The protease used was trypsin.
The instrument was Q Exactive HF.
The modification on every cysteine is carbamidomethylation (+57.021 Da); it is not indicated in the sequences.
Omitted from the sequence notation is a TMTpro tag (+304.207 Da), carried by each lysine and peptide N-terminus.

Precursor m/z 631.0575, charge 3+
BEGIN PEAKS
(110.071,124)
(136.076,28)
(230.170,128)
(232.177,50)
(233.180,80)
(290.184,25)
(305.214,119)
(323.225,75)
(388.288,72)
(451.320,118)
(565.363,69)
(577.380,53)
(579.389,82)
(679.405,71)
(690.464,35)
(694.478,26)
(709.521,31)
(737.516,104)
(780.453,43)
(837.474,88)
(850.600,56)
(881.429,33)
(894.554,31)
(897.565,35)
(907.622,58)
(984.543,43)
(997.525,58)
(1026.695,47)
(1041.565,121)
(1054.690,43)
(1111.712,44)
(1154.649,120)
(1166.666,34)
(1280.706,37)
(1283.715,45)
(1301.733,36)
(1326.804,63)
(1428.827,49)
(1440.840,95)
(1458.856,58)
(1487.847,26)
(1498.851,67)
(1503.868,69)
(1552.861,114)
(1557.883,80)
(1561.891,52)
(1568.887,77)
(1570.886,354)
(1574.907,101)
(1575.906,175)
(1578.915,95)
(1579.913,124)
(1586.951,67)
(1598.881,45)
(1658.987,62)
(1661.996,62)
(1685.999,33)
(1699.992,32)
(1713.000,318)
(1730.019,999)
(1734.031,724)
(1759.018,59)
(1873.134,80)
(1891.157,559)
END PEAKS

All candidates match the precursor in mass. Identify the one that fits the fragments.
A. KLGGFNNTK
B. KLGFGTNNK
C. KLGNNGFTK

KLGFGTNNK, candidate B.

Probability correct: 0.99
Matched peaks: [(305.21, "cleaved tag"), (451.32, "y1"), (565.36, "y2"), (679.41, "y3"), (709.52, "a1"), (737.52, "b1"), (780.45, "y4"), (837.47, "y5"), (850.60, "b2"), (907.62, "b3"), (984.54, "y6"), (1026.70, "a4"), (1041.57, "y7"), (1054.69, "b4"), (1111.71, "b5"), (1154.65, "y8"), (1326.80, "b7"), (1440.84, "b8"), (1891.16, "p")]